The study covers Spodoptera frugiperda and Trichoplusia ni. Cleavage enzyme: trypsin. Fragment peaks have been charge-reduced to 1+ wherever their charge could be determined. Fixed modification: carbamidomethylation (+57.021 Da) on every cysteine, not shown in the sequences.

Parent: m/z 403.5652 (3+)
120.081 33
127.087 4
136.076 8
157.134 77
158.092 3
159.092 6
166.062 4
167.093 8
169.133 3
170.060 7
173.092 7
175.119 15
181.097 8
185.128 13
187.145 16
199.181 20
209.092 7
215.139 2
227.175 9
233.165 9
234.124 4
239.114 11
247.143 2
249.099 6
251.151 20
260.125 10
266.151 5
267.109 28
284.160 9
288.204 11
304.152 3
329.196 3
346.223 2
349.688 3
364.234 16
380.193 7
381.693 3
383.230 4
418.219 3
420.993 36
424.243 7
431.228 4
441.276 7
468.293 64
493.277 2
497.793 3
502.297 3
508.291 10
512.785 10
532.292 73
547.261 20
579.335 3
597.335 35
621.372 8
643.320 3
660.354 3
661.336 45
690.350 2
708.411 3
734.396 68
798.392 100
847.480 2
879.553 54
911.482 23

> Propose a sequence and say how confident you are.
ALLLHEPM[+15.9949]LR (99%)

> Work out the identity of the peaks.
a2	157.134
y1-NH3	158.092
y1	175.119
b2	185.128
y2	288.204
internal-LLH	364.234
internal-LHE	380.193
y4-CH4SO	468.293
internal-LLHE	493.277
y8²⁺	512.785
y4	532.292
y5-CH4SO	597.335
y5-H2O	643.320
y5	661.336
y6-CH4SO	734.396
y6	798.392
y7-CH4SO	847.480
y7	911.482

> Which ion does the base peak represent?
m/z 798.392 is assigned as y6, that is, the last 6 residues (HEPMLR), charge 1+.

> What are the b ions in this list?
b2.